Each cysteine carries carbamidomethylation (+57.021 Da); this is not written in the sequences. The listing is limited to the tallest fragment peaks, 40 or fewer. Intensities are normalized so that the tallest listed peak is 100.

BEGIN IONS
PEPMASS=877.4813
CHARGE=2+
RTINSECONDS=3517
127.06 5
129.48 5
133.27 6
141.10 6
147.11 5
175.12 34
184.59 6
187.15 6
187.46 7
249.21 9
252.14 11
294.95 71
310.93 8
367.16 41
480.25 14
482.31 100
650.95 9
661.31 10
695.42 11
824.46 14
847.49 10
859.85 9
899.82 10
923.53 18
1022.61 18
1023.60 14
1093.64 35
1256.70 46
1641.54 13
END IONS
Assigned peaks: [(175.12, "y1"), (482.31, "y4"), (695.42, "y6"), (824.46, "y7"), (923.53, "y8"), (1093.64, "y10"), (1256.70, "y11"), (367.16, "b4-H2O"), (480.25, "b5-H2O")]
Putative peptide: DPATLYAVVENVPPLR, very strong, 99%
Theoretical neutral mass: 1752.9410 Da | Cleavages seen: 7 of 15 | From protein: Tumor necrosis factor receptor superfamily member 1A (TNFRSF1A, P19438) | Residues the ladder does not order: D1-L5, A7-V8, N11-V12, P13-L15

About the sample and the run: Organism: Homo sapiens. Peptides were fragmented with HCD.